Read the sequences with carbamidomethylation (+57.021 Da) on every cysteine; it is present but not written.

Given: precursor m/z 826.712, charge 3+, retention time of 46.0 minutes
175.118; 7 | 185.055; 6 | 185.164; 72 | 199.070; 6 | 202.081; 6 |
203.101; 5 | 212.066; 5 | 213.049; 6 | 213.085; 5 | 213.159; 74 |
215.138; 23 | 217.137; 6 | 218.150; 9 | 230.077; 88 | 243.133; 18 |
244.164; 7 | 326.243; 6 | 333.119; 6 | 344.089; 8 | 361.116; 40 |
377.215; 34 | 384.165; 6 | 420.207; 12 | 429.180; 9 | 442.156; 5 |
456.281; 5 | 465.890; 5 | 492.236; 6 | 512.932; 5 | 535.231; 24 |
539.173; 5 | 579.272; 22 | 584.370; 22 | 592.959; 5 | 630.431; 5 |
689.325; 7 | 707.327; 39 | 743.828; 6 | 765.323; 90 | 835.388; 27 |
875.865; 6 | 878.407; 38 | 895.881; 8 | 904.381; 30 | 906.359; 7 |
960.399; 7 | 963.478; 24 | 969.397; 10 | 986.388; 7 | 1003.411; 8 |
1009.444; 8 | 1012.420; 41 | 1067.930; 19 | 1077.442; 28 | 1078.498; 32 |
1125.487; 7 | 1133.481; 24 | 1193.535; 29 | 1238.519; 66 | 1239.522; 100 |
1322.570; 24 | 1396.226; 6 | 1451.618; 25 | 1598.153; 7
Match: LVIESEGGNQEEDDKQQSDTTR [0.99]
Modifications: none; Chemical formula: C98H160N30O45; Calculated monoisotopic mass: 2477.1154 Da; Matched intensity: 47%; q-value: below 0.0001; Observed mass: 2477.114 Da
Labelled peaks:
213.159 b2
185.164 a2
1012.420 y18++
707.327 y6
377.215 y3
1078.498 y9
904.381 y16++
1193.535 y10
835.388 y7
1451.618 y12
1322.570 y11
963.478 y8
1133.481 y20++
215.138 IE-CO internal
579.272 y5
1067.930 y19-H2O++
243.133 IE internal
895.881 y16-NH3++
1003.411 y18-H2O++
689.325 y6-H2O
960.399 y17-NH3++
175.118 y1
492.236 y4
875.865 y15++
326.243 b3
203.101 TT internal

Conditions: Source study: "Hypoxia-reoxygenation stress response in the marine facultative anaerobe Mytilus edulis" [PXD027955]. The sample analysed here came from Mytilus edulis. Sample conditions: material: digestive gland mitochondria; extract: phosphoprotein enrichment; treatment: hypoxia-reoxygenation (10 min anoxia, 15 min reoxygenation). Proteins were subjected to digestion with trypsin. Measured on Q Exactive.